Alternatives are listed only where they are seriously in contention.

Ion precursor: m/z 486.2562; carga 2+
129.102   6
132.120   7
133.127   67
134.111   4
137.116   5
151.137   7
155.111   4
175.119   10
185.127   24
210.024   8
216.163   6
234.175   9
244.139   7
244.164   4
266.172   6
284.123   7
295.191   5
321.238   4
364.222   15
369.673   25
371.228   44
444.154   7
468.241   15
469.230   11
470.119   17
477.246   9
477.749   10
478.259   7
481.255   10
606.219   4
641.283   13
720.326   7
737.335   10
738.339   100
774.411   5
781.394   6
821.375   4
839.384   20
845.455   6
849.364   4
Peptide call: K[Label:2H(4)]TPC[Carbamidomethyl]GEGSK[Label:2H(4)] - high
Molecular formula: C38H58[2H]8N12O15S; Error: -1.5 ppm; Share of listed intensity explained: 56%; Cleavages seen: 6 of 8; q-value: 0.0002; Source protein: Small ribosomal subunit protein uS10 (RPS20, P60866); Organism: Homo sapiens
Peak assignments: 133.127 y1-H2O, 134.111 y1-NH3, 151.137 y1, 216.163 b2-H2O, 234.175 b2, 295.191 y3, 369.673 y7++, 444.154 int PC[Carbamidomethyl]GE, 477.246 parent-H2O++, 477.749 parent-H2O++ 13C, 481.255 y5, 641.283 y6, 720.326 y7-H2O, 738.339 y7, 821.375 b8, 839.384 y8

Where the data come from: Taxonomy: Homo sapiens. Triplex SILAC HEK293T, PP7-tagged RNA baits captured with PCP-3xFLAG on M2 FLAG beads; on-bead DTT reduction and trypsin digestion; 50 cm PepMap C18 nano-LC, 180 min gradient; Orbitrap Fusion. Experimental condition: strain: HEK293T; material: cells; extract: FLAG pull-down of PP7-tagged RNA. The protein sample was treated with trypsin for digestion. Instrument: Orbitrap Fusion (fragmentation by HCD).